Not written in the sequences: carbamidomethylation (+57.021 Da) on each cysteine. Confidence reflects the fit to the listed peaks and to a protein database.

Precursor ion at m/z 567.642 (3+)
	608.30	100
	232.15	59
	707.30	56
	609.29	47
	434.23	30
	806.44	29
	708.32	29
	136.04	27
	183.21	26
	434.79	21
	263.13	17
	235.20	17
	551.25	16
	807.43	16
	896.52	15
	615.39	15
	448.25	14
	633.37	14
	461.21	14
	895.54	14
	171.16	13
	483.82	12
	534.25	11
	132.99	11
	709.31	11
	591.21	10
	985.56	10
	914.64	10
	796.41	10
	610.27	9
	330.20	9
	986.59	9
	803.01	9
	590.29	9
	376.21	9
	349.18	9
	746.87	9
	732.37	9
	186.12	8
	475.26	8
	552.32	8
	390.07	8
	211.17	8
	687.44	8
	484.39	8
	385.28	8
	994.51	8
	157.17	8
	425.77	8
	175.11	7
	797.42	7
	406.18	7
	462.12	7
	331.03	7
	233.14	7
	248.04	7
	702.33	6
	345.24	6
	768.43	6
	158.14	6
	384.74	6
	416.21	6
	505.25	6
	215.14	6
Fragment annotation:
136.04 Y immonium
157.17 y1-18
175.11 y1
186.12 b2
215.14 y2-17
232.15 y2
349.18 b3
406.18 b4
448.25 b8^2
534.25 b5 or y5-17
551.25 y5
590.29 y6-18
591.21 y6-17
608.30 y6
609.29 y6 iso1
615.39 b6-18
633.37 b6
707.30 y7
708.32 y7 iso1
768.43 a7
796.41 b7
806.44 y8
807.43 y8 iso1
895.54 b8
994.51 b9
Proposed peptide: KGYGKVYVVVGGFDGR
ID confidence: secure
PTMs: none; Bond coverage: 11 of 15; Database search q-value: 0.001

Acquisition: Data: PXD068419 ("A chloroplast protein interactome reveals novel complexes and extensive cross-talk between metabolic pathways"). Sample origin: Chlamydomonas reinhardtii. The digesting enzyme was trypsin. Tandem mass spectra were obtained on Orbitrap Fusion Lumos. Fragments were measured at unit resolution, so match them within 0.5 m/z.